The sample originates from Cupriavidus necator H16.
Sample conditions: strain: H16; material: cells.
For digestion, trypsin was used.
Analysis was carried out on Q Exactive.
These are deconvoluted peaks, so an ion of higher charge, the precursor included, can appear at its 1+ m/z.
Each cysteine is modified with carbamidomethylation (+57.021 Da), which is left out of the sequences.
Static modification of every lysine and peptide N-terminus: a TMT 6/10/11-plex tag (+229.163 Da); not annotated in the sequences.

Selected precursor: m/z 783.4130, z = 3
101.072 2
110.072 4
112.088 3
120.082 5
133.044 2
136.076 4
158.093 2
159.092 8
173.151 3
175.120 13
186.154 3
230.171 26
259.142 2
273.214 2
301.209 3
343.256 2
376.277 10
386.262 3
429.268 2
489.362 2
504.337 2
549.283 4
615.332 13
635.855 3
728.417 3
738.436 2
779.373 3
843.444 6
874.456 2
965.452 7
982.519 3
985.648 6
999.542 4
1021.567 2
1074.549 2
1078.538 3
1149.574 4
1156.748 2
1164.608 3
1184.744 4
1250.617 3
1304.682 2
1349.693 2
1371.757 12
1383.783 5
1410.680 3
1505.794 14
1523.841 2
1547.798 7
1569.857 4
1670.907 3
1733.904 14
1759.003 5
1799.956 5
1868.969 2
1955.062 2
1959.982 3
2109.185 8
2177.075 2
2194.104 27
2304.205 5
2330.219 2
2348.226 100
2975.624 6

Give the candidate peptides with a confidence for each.
#1 AQADIDRVTAIWTECLTR [99%]

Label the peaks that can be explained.
2348.226 precursor
230.171 intact tag
1505.794 y12
1733.904 y14
615.332 b4
175.120 y1
159.092 imm(W)
965.452 y7
843.444 b6
1799.956 b14
1383.783 b11
999.542 b7
1569.857 b12
549.283 y4
1149.574 y9
301.209 b1
982.519 b7-NH3
728.417 b5
112.088 imm(R-NH3)
1959.982 b15
1078.538 y8
1670.907 b13
1250.617 y10
779.373 y6
635.855 b10++
101.072 imm(Q)
429.268 b2
158.093 y1-NH3
273.214 a1
1349.693 y11
133.044 imm(C(cam))
259.142 y2-NH3

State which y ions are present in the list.
y1, y4, y6, y7, y8, y9, y10, y11, y12 and y14.

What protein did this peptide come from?
Glutathione S-transferase (H16_A2861, Q0K7T3), residues 131 to 148.